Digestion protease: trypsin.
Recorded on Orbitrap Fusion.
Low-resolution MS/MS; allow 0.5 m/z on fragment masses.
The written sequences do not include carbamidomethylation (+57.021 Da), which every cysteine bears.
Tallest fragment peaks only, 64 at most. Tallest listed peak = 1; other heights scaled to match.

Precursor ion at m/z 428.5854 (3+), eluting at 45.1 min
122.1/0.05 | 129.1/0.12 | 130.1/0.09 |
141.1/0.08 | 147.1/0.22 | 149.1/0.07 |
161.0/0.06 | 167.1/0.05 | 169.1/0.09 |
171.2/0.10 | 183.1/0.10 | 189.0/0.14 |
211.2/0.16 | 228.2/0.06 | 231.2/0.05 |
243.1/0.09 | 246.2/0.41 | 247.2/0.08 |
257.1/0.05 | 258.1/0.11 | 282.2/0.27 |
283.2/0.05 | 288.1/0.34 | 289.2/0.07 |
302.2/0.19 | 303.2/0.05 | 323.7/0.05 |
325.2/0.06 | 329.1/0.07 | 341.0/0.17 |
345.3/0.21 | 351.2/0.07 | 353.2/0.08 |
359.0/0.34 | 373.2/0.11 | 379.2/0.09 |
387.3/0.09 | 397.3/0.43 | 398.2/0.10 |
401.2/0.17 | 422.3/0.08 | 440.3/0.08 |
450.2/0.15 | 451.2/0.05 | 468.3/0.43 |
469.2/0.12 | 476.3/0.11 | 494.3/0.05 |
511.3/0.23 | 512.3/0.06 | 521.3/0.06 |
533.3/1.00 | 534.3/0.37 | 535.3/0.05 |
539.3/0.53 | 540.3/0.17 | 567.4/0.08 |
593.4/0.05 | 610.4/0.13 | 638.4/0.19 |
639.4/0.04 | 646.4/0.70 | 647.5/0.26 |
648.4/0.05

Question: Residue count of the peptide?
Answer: Its length is 13 residues.

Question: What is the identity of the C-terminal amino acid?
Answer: Lysine, symbol K.

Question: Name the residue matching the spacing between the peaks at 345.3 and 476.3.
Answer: The match is methionine (M): gap 131.0, residue mass 131.0.

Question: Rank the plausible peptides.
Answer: APLADAVLGMVVK (firm, 99%)

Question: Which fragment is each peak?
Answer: 129.1 [y1-H2O], 141.1 [a2], 147.1 [y1], 169.1 [b2], 228.2 [y2-H2O], 246.2 [y2], 282.2 [b3], 323.7 [y6++], 325.2 [a4], 345.3 [y3], 353.2 [b4], 373.2 [y7++], 440.3 [a5], 468.3 [b5], 469.2 [b5 isotope], 476.3 [y4], 521.3 [b6-H2O], 533.3 [y5], 534.3 [y5 isotope], 539.3 [b6], 540.3 [b6 isotope], 638.4 [b7], 639.4 [b7 isotope], 646.4 [y6], 647.5 [y6 isotope]

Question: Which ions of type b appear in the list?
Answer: b2, b3, b4, b5, b6 and b7.

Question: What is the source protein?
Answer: Elongation factor 2 (fusA, A9A4F5), residues 241 to 253.